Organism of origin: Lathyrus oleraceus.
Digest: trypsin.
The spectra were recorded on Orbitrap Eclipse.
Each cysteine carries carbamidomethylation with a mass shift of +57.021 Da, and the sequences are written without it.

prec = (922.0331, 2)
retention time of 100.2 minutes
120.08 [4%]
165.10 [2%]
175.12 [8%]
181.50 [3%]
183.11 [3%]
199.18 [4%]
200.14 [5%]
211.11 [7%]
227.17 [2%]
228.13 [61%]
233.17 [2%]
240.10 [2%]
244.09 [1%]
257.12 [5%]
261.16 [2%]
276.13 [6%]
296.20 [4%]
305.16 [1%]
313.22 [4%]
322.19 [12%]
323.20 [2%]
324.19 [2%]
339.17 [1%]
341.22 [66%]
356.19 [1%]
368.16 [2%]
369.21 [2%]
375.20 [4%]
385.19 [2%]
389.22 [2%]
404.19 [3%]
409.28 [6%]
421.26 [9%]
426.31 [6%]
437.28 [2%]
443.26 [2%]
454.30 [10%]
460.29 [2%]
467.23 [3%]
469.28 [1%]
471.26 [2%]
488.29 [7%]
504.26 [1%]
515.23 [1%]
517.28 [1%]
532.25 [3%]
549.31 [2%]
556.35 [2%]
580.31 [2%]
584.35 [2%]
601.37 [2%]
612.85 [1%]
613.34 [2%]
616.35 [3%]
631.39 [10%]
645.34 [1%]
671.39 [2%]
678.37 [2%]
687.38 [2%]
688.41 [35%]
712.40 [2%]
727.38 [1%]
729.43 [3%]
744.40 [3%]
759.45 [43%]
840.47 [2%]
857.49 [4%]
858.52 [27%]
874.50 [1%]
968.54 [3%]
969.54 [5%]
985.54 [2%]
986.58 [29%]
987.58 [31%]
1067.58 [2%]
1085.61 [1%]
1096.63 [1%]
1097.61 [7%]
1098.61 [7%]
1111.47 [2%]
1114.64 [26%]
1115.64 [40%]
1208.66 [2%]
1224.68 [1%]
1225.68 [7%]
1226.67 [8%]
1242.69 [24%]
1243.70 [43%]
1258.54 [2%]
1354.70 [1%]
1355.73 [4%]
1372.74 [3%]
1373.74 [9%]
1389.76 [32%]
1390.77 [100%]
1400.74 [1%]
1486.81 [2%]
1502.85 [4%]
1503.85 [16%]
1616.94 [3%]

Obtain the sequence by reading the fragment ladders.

The precursor ion (m/z 922.0331, charge 2+) has a neutral mass of 1842.052 Da.

y series from the C-terminal end, starting value H2O + H+ (19.018):
y1 175.12: +156.10 = R
y2 322.19: +147.07 = F
y3 421.26: +99.07 = V
y5 631.39: +210.13 = a gap consistent with L/I + P
y6 688.41: +57.02 = G
y7 759.45: +71.04 = A
y8 858.52: +99.07 = V
y9 986.58: +128.06 = Q
y10 1114.64: +128.06 = Q
y11 1242.69: +128.05 = Q
y12 1389.76: +147.07 = F
y13 1502.85: +113.09 = L/I
From the end of the y ladder to the whole peptide (MH+): 340.21 = an unread stretch

The b ladder begins at 1.007 (a proton) and is read from the N-terminus:
b2 228.13: +227.12 = a gap consistent with A + R, or L/I + N, or Q + V
b3 341.22: +113.09 = L/I
b4 454.30: +113.08 = L/I
b5 601.37: +147.07 = F
b6 729.43: +128.06 = Q
b7 857.49: +128.06 = Q
b8 985.54: +128.05 = Q

From these steps alone: <gap 227.12>LLFQQQVAG<gap 210.13>VFR. Leu and Ile weigh the same, so both are written L.

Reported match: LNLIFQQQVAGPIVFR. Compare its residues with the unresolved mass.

LN weighs 227.127, for the gap of 227.12.
PI weighs 210.137, for the gap of 210.13.
Peptide mass: 1842.052 Da (calculated).

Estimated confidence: 99%
Fragment ions: 120.08 = immonium F, 175.12 = y1+, 199.18 = internal LI-CO, 200.14 = a2+, 211.11 = b2-NH3+, 227.17 = internal LI, 228.13 = b2+, 233.17 = internal IF-CO, 257.12 = internal QQ, 261.16 = internal IF, 276.13 = internal FQ, 305.16 = y2-NH3+, 313.22 = a3+, 322.19 = y2+, 324.19 = b3-NH3+, 341.22 = b3+, 356.19 = internal QQV, 385.19 = internal QQQ, 389.22 = internal IFQ, 404.19 = internal FQQ, 421.26 = y3+, 426.31 = a4+, 437.28 = b4-NH3+, 454.30 = b4+, 488.29 = internal NLIF, 517.28 = internal IFQQ, 532.25 = internal FQQQ, 549.31 = y10-NH3++, 584.35 = b5-NH3+, 601.37 = b5+, 613.34 = y11-NH3++, 631.39 = y5+, 671.39 = y6-NH3+, 688.41 = y6+, 712.40 = b6-NH3+, 729.43 = b6+, 759.45 = y7+, 840.47 = b7-NH3+, 857.49 = b7+, 858.52 = y8+, 969.54 = y9-NH3+, 985.54 = b8+, 986.58 = y9+, 987.58 = y9+ 13C, 1067.58 = b9-NH3+, 1097.61 = y10-NH3+, 1098.61 = y10-NH3+ 13C, 1114.64 = y10+, 1225.68 = y11-NH3+, 1226.67 = y11-NH3+ 13C, 1242.69 = y11+, 1372.74 = y12-NH3+, 1389.76 = y12+, 1502.85 = y13+